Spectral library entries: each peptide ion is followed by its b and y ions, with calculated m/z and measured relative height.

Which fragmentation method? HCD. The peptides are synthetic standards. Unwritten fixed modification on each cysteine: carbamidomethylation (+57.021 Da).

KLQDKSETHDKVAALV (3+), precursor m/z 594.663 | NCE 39
118.086	999	y1
231.170	466	y2
242.186	200	b2
370.245	200	b3
485.272	566	b4
534.278	166	b9++
591.791	400	b10++
613.367	133	b5
655.839	333	b11++
705.373	233	b12++
740.891	233	b13++
776.410	333	b14++
829.441	166	b7
1067.548	133	b9
1182.575	166	b10

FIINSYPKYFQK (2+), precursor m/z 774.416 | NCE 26
147.113	120	y1
261.160	709	b2
275.171	70	y2
374.244	130	b3
422.240	100	y3
488.287	70	b4
530.777	30	y8++
575.319	70	b5
585.303	100	y4
587.798	260	y9++
644.340	999	y10++
700.882	130	y11++
713.398	20	y5
738.382	60	b6
810.451	679	y6
973.514	240	y7
1060.546	290	y8
1126.593	60	b9
1174.589	490	y9
1273.662	50	b10
1287.673	360	y10
1401.720	60	b11

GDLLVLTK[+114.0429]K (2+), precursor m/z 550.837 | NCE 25
147.113	50	y1
173.056	10	b2
286.140	589	b3
389.251	100	y2
399.224	400	b4
408.271	40	y6++
464.813	80	y7++
490.298	340	y3
498.292	270	b5
522.327	60	y8++
603.382	879	y4
611.376	80	b6
702.451	999	y5
712.424	20	b7
815.535	300	y6
954.562	20	b8

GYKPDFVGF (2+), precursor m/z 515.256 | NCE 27
166.086	659	y1
221.092	30	b2
223.108	999	y2
322.176	50	y3
349.187	30	b3
354.671	10	b6++
561.267	50	b5
681.324	120	y6
708.335	400	b6
807.404	639	b7
809.419	170	y7
864.425	290	b8

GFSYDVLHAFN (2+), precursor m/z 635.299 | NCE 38
133.061	180	y1
205.097	999	b2
280.129	30	y2
292.129	300	b3
351.166	20	y3
488.225	599	y4
533.254	20	y9++
601.309	150	y5
700.378	90	y6
782.372	10	b7
815.405	130	y7
919.431	20	b8
978.468	40	y8
990.468	30	b9
1065.500	60	y9